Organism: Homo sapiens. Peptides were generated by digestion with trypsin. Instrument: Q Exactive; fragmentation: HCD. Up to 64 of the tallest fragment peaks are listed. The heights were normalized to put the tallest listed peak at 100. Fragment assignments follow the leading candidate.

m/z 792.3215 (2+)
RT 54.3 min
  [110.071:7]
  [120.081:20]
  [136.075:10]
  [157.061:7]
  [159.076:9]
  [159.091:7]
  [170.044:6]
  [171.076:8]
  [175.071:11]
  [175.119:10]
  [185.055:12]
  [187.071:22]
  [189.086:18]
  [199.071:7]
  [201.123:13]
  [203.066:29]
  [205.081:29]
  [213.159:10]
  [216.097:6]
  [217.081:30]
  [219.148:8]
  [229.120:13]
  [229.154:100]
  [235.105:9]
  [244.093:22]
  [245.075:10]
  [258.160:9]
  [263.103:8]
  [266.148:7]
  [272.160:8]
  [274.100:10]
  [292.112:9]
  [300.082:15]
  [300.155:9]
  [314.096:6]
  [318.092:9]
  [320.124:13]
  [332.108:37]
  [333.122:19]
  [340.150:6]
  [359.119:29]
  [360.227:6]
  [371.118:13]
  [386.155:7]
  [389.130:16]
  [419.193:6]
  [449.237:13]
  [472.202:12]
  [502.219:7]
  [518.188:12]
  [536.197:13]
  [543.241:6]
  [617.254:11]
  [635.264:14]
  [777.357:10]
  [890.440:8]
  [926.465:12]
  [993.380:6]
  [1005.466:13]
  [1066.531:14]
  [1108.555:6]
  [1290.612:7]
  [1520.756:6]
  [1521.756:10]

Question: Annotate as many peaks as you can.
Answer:
m/z 205.08: y(2) +DA
m/z 292.11: y(3) +S
m/z 217.08: b(2) +SE
m/z 332.11: b(3) +D
m/z 536.20: b(5) +FG
m/z 635.26: b(6) +V
m/z 993.38: b(9) +NED
m/z 187.07: y(2)-H2O
m/z 274.10: y(3)-H2O
m/z 389.13: y(4)-H2O
m/z 199.07: b(2)-H2O
m/z 314.10: b(3)-H2O
m/z 518.19: b(5)-H2O
m/z 617.25: b(6)-H2O
m/z 189.09: a(2)
m/z 300.08: internal-DSD-H2O
m/z 300.16: internal-DLA
m/z 318.09: internal-DSD
m/z 320.12: internal-DFG
m/z 359.12: internal-NED
m/z 419.19: internal-DFGV
m/z 472.20: internal-NEDL
m/z 120.08: imm. F

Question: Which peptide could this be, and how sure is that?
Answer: SEDFGVNEDLADSDA
Conf.: 99%